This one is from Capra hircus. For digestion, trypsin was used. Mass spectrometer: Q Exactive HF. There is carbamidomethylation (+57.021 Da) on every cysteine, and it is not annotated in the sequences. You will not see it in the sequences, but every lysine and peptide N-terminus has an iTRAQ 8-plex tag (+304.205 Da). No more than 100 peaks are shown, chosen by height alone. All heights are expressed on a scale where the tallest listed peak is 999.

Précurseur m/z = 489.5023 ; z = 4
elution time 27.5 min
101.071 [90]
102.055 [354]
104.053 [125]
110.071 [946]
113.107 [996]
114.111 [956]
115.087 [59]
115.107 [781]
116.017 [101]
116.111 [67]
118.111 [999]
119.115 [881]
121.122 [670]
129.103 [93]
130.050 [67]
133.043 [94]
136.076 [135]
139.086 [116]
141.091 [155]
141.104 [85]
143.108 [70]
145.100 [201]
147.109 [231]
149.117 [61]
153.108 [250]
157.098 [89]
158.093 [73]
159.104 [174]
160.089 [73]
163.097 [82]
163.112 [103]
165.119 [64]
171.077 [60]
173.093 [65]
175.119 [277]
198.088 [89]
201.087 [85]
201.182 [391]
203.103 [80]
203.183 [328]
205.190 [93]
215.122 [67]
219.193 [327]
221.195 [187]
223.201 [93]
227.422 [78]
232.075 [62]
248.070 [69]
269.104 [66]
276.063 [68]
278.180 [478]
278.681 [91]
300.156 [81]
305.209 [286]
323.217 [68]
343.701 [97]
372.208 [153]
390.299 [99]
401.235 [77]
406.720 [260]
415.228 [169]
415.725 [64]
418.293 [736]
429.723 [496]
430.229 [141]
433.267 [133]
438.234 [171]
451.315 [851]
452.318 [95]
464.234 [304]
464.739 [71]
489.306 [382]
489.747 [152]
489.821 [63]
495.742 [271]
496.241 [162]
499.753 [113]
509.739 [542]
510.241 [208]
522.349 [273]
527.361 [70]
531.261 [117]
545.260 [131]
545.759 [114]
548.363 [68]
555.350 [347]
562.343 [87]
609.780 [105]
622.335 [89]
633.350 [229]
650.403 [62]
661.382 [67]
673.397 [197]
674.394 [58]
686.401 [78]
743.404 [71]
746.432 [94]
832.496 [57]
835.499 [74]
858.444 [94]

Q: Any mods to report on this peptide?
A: Yes. To be listed: deamidation on N5.

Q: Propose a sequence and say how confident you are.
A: IHMGN(deam)CAENTAK (confidence 99%)

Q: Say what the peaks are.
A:
reporter ion	118.111
reporter ion	113.107
reporter ion	114.111
immonium H	110.071
reporter ion	119.115
y1	451.315
reporter ion	115.107
b1	418.293
reporter ion	121.122
b6^2	509.739
b5^2	429.723
b2^2	278.180
immonium E	102.055
b2	555.350
intact tag	305.209
y2	522.349
b6^2+i	510.241
b4^2	372.208
b5^2+i	430.229
b7^2	545.260
immonium M	104.053
b7^2+i	545.759
b8^2	609.780
a1	390.299
b3^2	343.701
y1+i	452.318
immonium C(cam)	133.043
b5	858.444
b2^2+i	278.681
b3	686.401
b4	743.404
a2	527.361
reporter ion	116.111

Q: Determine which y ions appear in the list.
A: y1 and y2.